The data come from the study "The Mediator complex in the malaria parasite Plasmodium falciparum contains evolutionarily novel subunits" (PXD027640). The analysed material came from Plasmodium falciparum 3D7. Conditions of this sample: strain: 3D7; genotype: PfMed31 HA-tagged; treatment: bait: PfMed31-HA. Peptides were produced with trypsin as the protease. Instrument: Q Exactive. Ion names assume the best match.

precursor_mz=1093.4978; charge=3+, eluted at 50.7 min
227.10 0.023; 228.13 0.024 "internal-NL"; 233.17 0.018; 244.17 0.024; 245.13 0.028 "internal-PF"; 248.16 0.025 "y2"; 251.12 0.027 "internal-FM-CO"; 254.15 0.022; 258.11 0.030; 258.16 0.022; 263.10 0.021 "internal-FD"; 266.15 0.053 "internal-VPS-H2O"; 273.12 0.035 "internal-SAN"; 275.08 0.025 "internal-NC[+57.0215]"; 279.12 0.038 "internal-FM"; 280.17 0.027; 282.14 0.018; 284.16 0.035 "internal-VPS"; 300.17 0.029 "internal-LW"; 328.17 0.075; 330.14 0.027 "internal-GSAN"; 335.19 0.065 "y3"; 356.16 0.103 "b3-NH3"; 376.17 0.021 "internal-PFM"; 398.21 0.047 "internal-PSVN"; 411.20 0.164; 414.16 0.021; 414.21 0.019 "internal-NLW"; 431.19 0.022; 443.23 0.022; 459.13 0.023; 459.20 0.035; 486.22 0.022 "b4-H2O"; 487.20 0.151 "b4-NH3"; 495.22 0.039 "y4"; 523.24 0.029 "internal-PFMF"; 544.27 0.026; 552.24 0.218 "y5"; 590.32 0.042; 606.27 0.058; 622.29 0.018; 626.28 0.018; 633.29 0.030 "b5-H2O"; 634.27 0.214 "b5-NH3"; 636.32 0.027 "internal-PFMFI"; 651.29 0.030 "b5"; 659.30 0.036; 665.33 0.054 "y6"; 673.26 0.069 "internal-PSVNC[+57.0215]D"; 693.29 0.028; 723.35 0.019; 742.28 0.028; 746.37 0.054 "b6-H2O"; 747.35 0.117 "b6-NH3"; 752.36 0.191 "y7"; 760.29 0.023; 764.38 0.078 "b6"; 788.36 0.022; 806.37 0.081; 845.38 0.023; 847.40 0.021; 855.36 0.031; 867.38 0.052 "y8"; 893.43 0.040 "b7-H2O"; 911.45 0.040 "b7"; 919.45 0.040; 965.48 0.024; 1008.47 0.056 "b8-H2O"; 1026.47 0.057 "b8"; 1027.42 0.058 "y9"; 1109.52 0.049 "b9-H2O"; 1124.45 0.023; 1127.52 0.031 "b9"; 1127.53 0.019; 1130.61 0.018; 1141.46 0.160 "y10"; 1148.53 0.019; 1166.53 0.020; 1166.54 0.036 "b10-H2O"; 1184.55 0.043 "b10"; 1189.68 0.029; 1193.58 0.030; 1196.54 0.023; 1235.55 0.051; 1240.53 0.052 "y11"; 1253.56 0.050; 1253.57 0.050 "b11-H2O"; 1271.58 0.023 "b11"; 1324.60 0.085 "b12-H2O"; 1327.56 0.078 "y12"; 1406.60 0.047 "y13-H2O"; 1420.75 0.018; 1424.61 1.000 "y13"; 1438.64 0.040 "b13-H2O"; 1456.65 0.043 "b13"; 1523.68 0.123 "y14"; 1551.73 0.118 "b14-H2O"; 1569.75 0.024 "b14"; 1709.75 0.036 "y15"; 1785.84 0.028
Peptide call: QPFMFIFDTGSANLWVPSVNC[+57.0215]DSIGC[+57.0215]STK
Confidence: 99%
Monoisotopic mass: 3277.4882 Da
Mass error: -5.1 ppm
Bonds covered: 22 of 28
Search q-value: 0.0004
From protein: Plasmepsin IV (PMIV, Q8IM16)
Residues: 148-176
Organism: Plasmodium falciparum
Order not fixed by the main ion series: Q1-F5, A12-N13, T28-K29